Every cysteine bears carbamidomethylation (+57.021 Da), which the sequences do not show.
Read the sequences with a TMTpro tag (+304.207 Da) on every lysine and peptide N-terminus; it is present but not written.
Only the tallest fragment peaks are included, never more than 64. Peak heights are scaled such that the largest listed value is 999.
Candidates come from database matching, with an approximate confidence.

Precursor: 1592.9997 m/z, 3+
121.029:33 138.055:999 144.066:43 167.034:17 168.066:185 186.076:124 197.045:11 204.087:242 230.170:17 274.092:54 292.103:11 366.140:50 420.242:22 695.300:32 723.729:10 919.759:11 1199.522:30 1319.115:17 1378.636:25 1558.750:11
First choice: no reliable match
Precursor neutral mass: 4775.977 Da

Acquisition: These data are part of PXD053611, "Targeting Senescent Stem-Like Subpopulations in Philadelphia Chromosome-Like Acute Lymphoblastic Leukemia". Sample organism: Mus musculus. Sample conditions: run type: fraction series; material: leukemia cells from xenograft; health: CRLF2-rearranged Ph-like B-cell acute lymphoblastic leukemia; treatment: ruxolitinib in vivo; extract: TiO2 phosphopeptide enrichment; mixed channels: ruxolitinib 0, 3, 7, 28, 56 days in two xenograft models; fraction: 18. The peptides come from proteins digested with trypsin. For these measurements the instrument was Q Exactive HF and fragmentation was done by HCD.